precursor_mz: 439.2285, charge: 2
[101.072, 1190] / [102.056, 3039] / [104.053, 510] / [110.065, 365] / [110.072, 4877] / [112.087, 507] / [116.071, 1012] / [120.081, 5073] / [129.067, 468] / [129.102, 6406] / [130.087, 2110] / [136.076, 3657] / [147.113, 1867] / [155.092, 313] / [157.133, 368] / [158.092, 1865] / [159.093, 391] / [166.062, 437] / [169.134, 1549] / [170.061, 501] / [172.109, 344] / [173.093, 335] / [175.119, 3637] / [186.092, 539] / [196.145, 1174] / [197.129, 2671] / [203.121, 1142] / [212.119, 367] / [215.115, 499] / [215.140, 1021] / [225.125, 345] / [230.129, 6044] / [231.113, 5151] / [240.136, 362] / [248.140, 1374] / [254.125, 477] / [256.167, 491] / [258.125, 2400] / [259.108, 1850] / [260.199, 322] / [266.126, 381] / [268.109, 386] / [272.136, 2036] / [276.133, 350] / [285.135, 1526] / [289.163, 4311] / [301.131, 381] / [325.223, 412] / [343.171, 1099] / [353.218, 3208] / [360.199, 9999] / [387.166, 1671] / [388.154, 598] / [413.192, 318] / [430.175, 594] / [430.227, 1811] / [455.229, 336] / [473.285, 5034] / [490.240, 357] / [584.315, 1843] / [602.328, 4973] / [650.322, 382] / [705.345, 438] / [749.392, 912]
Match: QFEIAGGR (prob. 0.99)
Mods: none; Formula: C38H60N12O12; Matched intensity: 51%; Cleavages seen: 6 of 7; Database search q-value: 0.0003; Order taken from the database: none
Peak annotations:
mz,ion
175.119,y1
289.163,y3
360.199,y4
473.285,y5
602.328,y6
749.392,y7
276.133,b2
158.092,y1-NH3
215.115,y2-NH3
272.136,y3-NH3
343.171,y4-NH3
584.315,y6-H2O
258.125,b2-H2O
259.108,b2-NH3
387.166,b3-H2O
388.154,b3-NH3
101.072,a1
248.140,a2
430.227,prec-H2O(2+)
129.067,int. AG
102.056,immonium E
112.087,immonium R-NH3
120.081,immonium F

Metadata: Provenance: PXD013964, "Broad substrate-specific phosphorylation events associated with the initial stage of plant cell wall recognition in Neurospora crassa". Organism: Neurospora crassa. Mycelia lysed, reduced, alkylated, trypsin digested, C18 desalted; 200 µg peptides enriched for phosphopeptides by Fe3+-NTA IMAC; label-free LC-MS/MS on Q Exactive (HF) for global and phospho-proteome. Conditions of this sample: strain: FGSC 2489; genotype: wild type; medium: Vogel's salts, pre-grown on 2% sucrose; treatment: cellobiose; dose: 0.5%; time: 2 minute. Protease for the digest: trypsin.